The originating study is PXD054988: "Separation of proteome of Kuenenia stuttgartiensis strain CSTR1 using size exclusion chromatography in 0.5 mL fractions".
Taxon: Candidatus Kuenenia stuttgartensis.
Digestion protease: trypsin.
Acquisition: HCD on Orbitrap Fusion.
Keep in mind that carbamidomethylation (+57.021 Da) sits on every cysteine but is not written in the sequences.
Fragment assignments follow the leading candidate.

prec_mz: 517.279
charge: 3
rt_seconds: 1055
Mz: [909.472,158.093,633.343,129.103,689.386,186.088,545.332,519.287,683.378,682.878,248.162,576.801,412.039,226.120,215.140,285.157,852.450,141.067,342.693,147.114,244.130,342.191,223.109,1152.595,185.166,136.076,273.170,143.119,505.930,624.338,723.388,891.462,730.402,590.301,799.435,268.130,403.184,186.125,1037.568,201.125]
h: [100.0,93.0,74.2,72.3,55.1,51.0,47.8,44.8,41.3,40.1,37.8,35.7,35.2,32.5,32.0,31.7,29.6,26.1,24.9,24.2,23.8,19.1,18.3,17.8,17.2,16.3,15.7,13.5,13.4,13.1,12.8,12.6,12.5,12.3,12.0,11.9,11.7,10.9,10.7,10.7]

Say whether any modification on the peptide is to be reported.
None to report.

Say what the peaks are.
147.11 = y1 | 248.16 = y2 | 545.33 = y5 | 273.17 = y5 2+ | 689.39 = y7 | 852.45 = y8 | 909.47 = y9 | 1037.57 = y10 | 519.29 = y10 2+ | 1152.60 = y11 | 576.80 = y11 2+ | 633.34 = y12 2+ | 682.88 = y13 2+ | 186.09 = b2 | 285.16 = b3 | 129.10 = y1-H2O | 891.46 = y9-H2O | 268.13 = b3-NH3 | 624.34 = b6-NH3 | 158.09 = a2 | 186.13 = int KG | 201.13 = int TV | 244.13 = int DK | 136.08 = immonium Y | 683.38 = y13 2+ iso1

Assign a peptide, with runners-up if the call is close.
NAVLDKGYGSPTVTK
Estimated confidence: 99%
Other possibilities: none in contention